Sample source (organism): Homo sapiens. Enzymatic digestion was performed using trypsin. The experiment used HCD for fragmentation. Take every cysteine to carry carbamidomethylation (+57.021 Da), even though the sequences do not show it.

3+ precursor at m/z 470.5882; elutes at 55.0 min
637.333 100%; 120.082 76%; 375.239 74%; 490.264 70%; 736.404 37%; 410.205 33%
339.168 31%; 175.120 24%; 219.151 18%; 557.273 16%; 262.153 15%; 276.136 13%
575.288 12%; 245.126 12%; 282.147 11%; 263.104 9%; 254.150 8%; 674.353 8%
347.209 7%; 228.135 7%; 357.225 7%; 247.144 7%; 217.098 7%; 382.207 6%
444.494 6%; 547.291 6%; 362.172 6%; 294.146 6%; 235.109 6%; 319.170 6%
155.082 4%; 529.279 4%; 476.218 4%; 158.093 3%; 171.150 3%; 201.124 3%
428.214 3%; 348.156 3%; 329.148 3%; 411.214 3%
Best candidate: EAVGAFVVFDISR (prob. 0.99)
Modifications: none
Formula: C65H100N16O19
Error: +5.5 ppm
Protein: Ras-related protein Rab-32 (RAB32, Q13637)
Taxon: Homo sapiens
Neutral mass: 1408.743 Da
Order not shown by the fragments: E1-A5
Fragment assignments: y1 = 175.120; y2 = 262.153; y3 = 375.239; y4 = 490.264; y5 = 637.333; y5^2+ = 319.170; y6 = 736.404; b5 = 428.214; b6 = 575.288; b7 = 674.353; y1-NH3 = 158.093; y2-NH3 = 245.126; y3-H2O = 357.225; y10-NH3^2+ = 547.291; b3-H2O = 282.147; b4-H2O = 339.168; b5-H2O = 410.205; b6-H2O = 557.273; IS internal = 201.124; FV-CO internal = 219.151; AVG internal = 228.135; FD-CO internal = 235.109; FV internal = 247.144; FD internal = 263.104; GAF internal = 276.136; VFD internal = 362.172; Imm-F = 120.082